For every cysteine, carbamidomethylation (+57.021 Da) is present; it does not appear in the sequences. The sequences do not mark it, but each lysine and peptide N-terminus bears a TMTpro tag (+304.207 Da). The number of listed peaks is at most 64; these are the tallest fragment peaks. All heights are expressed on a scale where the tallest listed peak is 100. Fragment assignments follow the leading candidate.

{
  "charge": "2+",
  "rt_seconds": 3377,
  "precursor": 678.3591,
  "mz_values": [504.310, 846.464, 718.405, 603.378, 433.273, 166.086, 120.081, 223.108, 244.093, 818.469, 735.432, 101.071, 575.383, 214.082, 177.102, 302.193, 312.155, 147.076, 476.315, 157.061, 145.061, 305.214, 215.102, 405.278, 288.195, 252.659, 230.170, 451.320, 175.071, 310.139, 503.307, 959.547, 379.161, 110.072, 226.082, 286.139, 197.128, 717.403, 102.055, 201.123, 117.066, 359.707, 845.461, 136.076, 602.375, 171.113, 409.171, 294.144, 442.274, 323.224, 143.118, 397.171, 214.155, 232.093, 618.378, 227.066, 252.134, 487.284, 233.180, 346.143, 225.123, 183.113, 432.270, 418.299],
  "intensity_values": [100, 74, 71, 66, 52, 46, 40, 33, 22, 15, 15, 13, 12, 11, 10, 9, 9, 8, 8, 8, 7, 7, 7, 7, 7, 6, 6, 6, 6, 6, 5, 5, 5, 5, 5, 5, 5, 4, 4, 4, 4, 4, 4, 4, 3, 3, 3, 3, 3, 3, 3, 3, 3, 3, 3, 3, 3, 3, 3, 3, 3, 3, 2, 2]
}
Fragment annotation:
y(1) +F 166.086
y(2) +G 223.108
y(3) +S 310.139
y(4) +S 397.171
b(1) +Q 433.273
b(2) +A 504.310
b(3) +V 603.378
b(4) +D 718.405
b(5) +Q 846.464
b(6) +I 959.547
y(4)-H2O 379.161
b(2)-NH3 487.284
a(1) 405.278
a(2) 476.315
a(3) 575.383
a(5) 818.469
internal-SG-CO 117.066
internal-AV-CO 143.118
internal-SG 145.061
internal-SS-CO 147.076
internal-SS-H2O 157.061
internal-AV 171.113
internal-SS 175.071
internal-IS-H2O 183.113
internal-IS 201.123
internal-SSG-H2O 214.082
internal-VD 215.102
internal-SSG 232.093
internal-DQ 244.093
internal-AVD 286.139
Imm-Q 101.071
Imm-F 120.081
intact tag 305.214
Plausible peptides:
#1 QAVDQISSGF [0.99]
Elemental formula: C53[13C]7H95N13[15N]2O20 | Theoretical neutral mass: 1354.7053 Da | Matched intensity: 82% | Backbone bonds with an ion: 9 of 9 | From protein: Glycogen phosphorylase, brain form (PYGB, P11216) | Taxon: Homo sapiens | Specificity: one end was not made by the enzyme

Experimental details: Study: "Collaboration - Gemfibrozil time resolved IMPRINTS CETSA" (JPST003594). This sample is of Homo sapiens origin. The sample: strain: PC3; fraction: 5. Enzyme: trypsin. Instrument: Q Exactive; fragmentation: HCD.